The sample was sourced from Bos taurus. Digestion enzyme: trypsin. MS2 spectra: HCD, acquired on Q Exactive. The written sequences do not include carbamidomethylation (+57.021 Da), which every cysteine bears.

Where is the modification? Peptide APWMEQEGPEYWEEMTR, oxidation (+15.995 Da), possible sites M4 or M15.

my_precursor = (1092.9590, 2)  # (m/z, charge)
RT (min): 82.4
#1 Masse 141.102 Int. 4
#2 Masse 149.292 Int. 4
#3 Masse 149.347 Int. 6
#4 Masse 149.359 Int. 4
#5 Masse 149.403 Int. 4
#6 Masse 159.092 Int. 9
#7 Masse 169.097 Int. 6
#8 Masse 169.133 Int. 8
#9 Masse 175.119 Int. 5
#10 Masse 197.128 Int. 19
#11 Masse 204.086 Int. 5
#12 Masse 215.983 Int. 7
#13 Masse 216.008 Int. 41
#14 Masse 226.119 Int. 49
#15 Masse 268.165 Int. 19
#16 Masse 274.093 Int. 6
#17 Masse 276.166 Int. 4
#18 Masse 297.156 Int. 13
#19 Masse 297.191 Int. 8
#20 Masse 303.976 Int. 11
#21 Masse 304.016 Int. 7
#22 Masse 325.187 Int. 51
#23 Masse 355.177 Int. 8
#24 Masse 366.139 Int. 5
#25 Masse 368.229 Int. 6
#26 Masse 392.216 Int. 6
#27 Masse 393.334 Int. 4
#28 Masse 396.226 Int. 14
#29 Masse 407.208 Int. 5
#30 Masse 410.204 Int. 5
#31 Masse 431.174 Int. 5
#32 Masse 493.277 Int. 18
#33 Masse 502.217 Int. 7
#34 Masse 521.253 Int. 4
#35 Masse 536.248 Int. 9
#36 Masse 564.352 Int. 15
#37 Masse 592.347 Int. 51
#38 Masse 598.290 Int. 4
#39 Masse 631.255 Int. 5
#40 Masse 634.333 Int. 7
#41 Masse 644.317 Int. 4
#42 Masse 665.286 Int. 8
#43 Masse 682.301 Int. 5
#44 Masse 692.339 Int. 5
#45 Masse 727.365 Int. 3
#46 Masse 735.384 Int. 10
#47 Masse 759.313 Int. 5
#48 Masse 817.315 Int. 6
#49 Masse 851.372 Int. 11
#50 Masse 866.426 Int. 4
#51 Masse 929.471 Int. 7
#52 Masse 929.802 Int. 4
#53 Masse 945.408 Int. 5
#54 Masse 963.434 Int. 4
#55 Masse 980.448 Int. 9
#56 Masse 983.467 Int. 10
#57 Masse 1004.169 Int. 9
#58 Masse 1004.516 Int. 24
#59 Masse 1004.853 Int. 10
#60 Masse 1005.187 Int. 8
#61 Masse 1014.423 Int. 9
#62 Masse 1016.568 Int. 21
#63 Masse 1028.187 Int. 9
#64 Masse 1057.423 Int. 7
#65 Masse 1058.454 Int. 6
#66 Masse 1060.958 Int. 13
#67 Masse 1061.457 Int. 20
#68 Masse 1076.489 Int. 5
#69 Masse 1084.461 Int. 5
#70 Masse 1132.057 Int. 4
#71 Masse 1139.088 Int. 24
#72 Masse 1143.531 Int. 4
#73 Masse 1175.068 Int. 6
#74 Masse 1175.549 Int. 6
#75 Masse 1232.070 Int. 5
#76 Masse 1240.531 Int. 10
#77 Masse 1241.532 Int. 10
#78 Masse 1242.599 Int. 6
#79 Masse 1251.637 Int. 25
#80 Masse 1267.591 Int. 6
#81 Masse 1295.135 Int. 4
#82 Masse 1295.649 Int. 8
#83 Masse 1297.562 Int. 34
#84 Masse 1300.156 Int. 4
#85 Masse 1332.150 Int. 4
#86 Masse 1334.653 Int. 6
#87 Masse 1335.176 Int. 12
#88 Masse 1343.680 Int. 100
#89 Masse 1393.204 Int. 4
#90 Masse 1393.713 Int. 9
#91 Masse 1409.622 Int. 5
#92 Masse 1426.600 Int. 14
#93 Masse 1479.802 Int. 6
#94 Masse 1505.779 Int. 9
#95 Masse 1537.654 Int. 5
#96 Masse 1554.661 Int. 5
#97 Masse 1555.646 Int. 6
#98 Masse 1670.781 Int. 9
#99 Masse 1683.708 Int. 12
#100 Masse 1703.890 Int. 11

Compatible with y10 at 1297.562, y11 at 1426.600 and y13 at 1683.708: M4. Not compatible: M15. With the modification at M4, the peptide reads APWM[Oxidation]EQEGPEYWEEMTR.

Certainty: very strong, 99%
Peak labels: 141.10 is a2, 159.09 is imm W, 169.10 is b2, 175.12 is y1, 276.17 is y2, 355.18 is b3, 407.21 is y3, 502.22 is b4, 536.25 is y4, 631.26 is b5, 665.29 is y5, 759.31 is b6, 851.37 is y6, 1014.42 is y7, 1057.42 is y16++, 1060.96 is p-CH4SO++, 1061.46 is p-CH4SO++ M+1, 1240.53 is y9, 1241.53 is y9 M+1, 1297.56 is y10, 1426.60 is y11, 1554.66 is y12, 1683.71 is y13